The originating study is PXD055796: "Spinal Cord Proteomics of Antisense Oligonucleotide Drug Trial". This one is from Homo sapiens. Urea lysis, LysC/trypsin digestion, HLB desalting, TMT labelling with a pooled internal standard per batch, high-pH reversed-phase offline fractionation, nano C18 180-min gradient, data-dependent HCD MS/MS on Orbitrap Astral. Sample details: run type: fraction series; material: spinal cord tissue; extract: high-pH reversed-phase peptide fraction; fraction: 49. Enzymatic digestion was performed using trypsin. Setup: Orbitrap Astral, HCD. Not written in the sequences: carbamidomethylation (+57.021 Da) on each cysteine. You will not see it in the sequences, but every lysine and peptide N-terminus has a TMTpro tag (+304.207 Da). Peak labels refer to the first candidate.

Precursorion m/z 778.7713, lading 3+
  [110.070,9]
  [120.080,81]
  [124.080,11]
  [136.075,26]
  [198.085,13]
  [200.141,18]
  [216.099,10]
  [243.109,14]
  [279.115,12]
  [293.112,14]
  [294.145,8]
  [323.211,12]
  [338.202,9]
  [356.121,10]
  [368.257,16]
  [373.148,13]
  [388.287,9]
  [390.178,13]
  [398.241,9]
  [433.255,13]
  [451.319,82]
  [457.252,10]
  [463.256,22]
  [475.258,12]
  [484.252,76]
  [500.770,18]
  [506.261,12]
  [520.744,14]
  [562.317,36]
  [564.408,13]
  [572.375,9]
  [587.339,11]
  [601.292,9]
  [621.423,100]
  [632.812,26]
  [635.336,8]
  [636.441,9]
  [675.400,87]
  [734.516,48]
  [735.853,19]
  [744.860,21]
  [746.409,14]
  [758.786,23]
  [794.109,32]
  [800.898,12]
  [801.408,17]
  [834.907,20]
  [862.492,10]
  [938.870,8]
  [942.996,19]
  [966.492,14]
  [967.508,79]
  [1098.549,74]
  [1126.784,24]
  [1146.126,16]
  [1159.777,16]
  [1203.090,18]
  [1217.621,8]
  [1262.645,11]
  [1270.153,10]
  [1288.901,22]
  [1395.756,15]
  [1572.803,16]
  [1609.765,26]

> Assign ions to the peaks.
y1 +K at 451.32, y2 +I at 564.41, y3 +G at 621.42, y4 +L at 734.52, b2 +EQ at 562.32, b3 +L at 675.40, b5 +YE at 967.51, b6 +M at 1098.55, int. QN at 243.11, int. MF at 279.12, int. YE at 293.11, int. FQN at 390.18, int. NILG at 398.24, immonium F at 120.08, immonium Y at 136.08

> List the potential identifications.
EQLYEMFQNILGIK (prob. 99%)